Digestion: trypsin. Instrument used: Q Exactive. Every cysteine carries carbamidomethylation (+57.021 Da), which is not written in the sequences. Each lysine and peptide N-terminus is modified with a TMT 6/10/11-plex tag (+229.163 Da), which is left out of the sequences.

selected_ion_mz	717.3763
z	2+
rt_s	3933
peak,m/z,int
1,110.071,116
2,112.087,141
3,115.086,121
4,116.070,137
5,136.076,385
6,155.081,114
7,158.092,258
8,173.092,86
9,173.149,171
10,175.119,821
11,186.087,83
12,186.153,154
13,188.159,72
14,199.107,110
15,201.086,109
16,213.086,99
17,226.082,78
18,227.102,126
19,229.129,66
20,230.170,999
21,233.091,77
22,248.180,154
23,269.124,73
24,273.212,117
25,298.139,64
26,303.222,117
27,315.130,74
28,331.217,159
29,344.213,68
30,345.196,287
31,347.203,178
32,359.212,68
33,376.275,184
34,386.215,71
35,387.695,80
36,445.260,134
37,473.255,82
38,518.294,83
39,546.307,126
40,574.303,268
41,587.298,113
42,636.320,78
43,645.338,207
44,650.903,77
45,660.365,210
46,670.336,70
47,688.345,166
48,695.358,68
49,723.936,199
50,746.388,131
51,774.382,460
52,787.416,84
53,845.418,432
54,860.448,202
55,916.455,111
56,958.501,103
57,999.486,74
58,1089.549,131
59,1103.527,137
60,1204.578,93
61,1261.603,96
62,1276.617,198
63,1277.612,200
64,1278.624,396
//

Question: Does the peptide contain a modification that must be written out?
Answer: Yes, the peptide is modified: deamidation on Q5.

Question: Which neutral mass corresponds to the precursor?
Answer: M = (m/z − 1.00728) × 2 = 1432.738 Da.

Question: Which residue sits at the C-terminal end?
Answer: Arginine, written R.

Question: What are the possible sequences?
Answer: TNEAQ[+0.9840]AIETAR (confidence 99%)

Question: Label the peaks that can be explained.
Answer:
175.119 → y1
347.203 → y3
660.365 → y6
860.448 → y8
1103.527 → y10
331.217 → b1
445.260 → b2
574.303 → b3
645.338 → b4
774.382 → b5
845.418 → b6
958.501 → b7
158.092 → y1-NH3
229.129 → y2-NH3
303.222 → a1
546.307 → a3
746.388 → a5
315.130 → internal NEA
112.087 → imm R-NH3
230.170 → whole tag